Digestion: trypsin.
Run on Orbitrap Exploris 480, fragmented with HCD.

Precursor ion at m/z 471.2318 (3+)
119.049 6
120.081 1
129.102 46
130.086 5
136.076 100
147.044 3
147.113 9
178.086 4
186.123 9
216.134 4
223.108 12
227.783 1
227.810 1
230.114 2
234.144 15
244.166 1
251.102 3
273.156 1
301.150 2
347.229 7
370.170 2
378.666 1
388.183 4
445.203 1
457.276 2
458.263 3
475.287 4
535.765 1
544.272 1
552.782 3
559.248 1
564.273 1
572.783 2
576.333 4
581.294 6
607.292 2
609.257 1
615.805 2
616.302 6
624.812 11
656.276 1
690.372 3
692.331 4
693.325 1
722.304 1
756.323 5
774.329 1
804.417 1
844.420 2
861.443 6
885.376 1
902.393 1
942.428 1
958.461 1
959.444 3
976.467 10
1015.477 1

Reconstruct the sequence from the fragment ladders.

The 3+ precursor ion, m/z 471.2318, has neutral mass 1410.674 Da.

y ions, from the C-terminus, starting at water plus a proton (19.018):
y1 147.113: +128.095 = K
y2 234.144: +87.031 = S
y3 347.229: +113.085 = L/I
y4 475.287: +128.058 = Q
y5 576.333: +101.046 = T
y6 690.372: +114.039 = N
y7 804.417: +114.045 = N
y8 861.443: +57.026 = G
y9 976.467: +115.024 = D
MH+ exceeds the last y ion by 435.21, corresponding to residues left unassigned

Series: b; read from: N-terminus; start: a proton (1.007):
b2 251.102: +250.095 = a gap that could be S + Y
b 722.304: +471.202 = residues left unassigned

Between the cleavages of b 251.102 and y 976.467, by the precursor mass: 185.12 = a gap that could be G + K

Combined: [gap 250.095][gap 185.12]DGNNTQLSK. These steps give only the mass of each gap. Each L may be isoleucine.

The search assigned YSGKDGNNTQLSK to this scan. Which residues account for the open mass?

Gap 250.095 -> YS (250.095)
Gap 185.12 -> GK (185.116)
Whole peptide: calculated 1410.674 Da, measured 1410.674.

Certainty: 0.99
Annotation:
* 147.113 = y1
* 234.144 = y2
* 347.229 = y3
* 475.287 = y4
* 576.333 = y5
* 690.372 = y6
* 804.417 = y7
* 861.443 = y8
* 976.467 = y9
* 552.782 = y10 2+
* 581.294 = y11 2+
* 624.812 = y12 2+
* 251.102 = b2
* 722.304 = b7
* 129.102 = y1-H2O
* 130.086 = y1-NH3
* 216.134 = y2-H2O
* 457.276 = y4-H2O
* 458.263 = y4-NH3
* 844.420 = y8-NH3
* 958.461 = y9-H2O
* 959.444 = y9-NH3
* 544.272 = y10-NH3 2+
* 572.783 = y11-NH3 2+
* 615.805 = y12-H2O 2+
* 616.302 = y12-NH3 2+
* 223.108 = a2
* 186.123 = internal GK
* 230.114 = internal TQ
* 273.156 = internal SGK
* 301.150 = internal GKD
* 388.183 = internal SGKD
* 136.076 = immonium Y